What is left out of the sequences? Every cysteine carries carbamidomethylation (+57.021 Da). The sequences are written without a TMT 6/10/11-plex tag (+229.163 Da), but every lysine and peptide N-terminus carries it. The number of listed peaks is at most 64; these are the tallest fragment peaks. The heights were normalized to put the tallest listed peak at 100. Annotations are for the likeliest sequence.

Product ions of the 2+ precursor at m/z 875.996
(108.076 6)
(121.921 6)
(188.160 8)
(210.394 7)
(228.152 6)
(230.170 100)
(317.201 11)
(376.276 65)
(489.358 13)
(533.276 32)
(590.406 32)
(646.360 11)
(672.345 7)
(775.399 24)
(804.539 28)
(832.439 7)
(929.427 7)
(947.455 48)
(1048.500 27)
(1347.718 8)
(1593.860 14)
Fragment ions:
- 376.276: y1 +K
- 489.358: y2 +L
- 590.406: y3 +T
- 804.539: y5 +TI
- 317.201: b1 +S
- 533.276: b3 +SE
- 646.360: b4 +L
- 775.399: b5 +E
- 947.455: b7 +GD
- 1048.500: b8 +T
- 230.170: cleaved tag
Peptide: SSELEGDTITLK
Reliability: almost certain, 99%
Explained intensity: 84%; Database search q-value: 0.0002; From protein: Serine/threonine-protein kinase MARK2 (MARK2, Q7KZI7); Taxon: Homo sapiens; Measured neutral mass: 1749.977 Da; Order not fixed by the main ion series: S2-E3, G6-D7

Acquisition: The sample was sourced from Homo sapiens. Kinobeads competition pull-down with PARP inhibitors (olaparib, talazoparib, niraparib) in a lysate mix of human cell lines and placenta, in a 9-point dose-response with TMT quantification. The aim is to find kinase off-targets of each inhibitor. Sample details: material: lysate mix of HEK293, K-562, HepG2 cells and placenta; method: kinobeads pull-down, TMT labelled. Protease: trypsin.